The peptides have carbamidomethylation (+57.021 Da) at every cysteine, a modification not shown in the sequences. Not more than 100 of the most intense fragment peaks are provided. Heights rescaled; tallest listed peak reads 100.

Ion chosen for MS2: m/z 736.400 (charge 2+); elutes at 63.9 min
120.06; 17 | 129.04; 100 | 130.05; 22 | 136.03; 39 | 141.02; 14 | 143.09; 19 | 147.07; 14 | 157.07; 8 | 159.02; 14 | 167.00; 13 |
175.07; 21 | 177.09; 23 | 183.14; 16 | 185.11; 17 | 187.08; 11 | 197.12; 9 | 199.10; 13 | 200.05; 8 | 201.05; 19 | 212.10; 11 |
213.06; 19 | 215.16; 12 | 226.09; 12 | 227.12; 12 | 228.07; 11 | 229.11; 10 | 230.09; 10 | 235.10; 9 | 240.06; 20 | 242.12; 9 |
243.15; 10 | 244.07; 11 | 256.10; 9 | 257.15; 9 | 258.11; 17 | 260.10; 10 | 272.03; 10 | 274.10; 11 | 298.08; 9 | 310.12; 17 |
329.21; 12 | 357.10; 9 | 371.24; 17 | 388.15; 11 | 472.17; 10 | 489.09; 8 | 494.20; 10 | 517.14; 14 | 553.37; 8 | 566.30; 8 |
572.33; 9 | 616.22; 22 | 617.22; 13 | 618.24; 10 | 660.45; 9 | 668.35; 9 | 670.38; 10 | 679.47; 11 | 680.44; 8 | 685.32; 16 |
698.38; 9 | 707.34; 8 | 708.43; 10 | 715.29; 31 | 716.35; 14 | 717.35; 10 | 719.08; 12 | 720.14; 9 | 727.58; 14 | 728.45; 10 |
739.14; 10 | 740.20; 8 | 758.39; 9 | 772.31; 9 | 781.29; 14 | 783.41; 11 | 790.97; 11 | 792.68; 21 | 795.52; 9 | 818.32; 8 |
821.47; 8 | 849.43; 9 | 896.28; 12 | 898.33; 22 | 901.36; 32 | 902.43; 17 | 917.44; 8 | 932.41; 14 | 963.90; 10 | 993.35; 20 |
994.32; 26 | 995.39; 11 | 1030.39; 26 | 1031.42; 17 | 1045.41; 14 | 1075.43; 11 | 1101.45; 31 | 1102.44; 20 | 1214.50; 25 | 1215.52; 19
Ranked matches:
* KELAEWVVENVR [99%]
Modified residues: none | Matched intensity: 26% | Backbone bonds with an ion: 10 of 11 | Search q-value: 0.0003 | Organism: Exaiptasia diaphana | Residues whose order the peaks leave open: K1-E2
Fragment ions: y7 (901.36) | y9 (1101.45) | y6 (715.29) | y8 (1030.39) | y10 (1214.50) | y5 (616.22) | y1 (175.07) | y9 iso1 (1102.44) | b2-H2O (240.06) | y10 iso1 (1215.52) | y7 iso1 (902.43) | b2 (258.11) | y8 iso1 (1031.42) | y6 iso1 (716.35) | precursor-H2O++ (727.58) | y4 (517.14) | W immonium (159.02) | y2 (274.10) | y3 (388.15) | y2-H2O (256.10)

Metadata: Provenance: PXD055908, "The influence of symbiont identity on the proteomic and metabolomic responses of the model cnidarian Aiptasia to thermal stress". Source species: Exaiptasia diaphana. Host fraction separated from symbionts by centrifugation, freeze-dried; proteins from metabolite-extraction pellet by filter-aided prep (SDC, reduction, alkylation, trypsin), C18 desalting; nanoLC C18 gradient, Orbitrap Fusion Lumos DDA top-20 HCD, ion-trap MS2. Sample conditions: material: host tissue fraction (symbionts removed). The enzyme used for digestion was trypsin. Recorded with HCD fragmentation (instrument: Orbitrap Fusion Lumos). Low-resolution MS/MS; allow 0.5 m/z on fragment masses.